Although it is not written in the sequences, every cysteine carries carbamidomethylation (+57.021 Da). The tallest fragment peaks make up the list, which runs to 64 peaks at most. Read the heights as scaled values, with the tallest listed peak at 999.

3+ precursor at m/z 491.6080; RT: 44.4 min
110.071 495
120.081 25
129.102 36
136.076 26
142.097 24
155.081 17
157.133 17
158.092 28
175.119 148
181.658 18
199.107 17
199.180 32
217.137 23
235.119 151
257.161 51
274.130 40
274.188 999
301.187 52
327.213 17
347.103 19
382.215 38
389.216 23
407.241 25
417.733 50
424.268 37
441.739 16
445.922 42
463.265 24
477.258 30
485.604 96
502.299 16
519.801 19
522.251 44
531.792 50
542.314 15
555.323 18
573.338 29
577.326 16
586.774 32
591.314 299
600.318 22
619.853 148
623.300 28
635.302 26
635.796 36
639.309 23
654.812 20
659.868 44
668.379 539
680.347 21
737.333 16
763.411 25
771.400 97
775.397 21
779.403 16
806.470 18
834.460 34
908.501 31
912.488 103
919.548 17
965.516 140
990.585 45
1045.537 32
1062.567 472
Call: HPGLRPGGQAIDVR
Estimated confidence: confident, 99%
Formula: C63H105N23O18
Bonds covered: 8 of 13
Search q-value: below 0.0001
Source protein: Uncharacterized protein Rv1260 (Rv1260, P9WM51)
Observed mass: 1471.802 Da
Stretches of unproven order: G3-R5, P6-Q9
Ions assigned: H immonium 110.071; int PG 155.081; y1-NH3 158.092; y1 175.119; b2 235.119; y2-NH3 257.161; b3-H2O 274.130; y2 274.188; int GLR 327.213; y3 389.216; int PGLR 424.268; b9-H2O^2 441.739; y13^3 445.922; b10-H2O^2 477.258; precursor-H2O^3 485.604; y4 502.299; y5-H2O 555.323; y5 573.338; b12-H2O^2 591.314; b12^2 600.318; y12^2 619.853; y13-NH3^2 659.868; y13^2 668.379; y9 912.488

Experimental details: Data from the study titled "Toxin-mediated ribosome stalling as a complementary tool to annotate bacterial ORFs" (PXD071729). In terms of species, the sample is from Mycobacterium tuberculosis H37Rv. Proteolytic enzyme: trypsin. Run on Orbitrap Eclipse.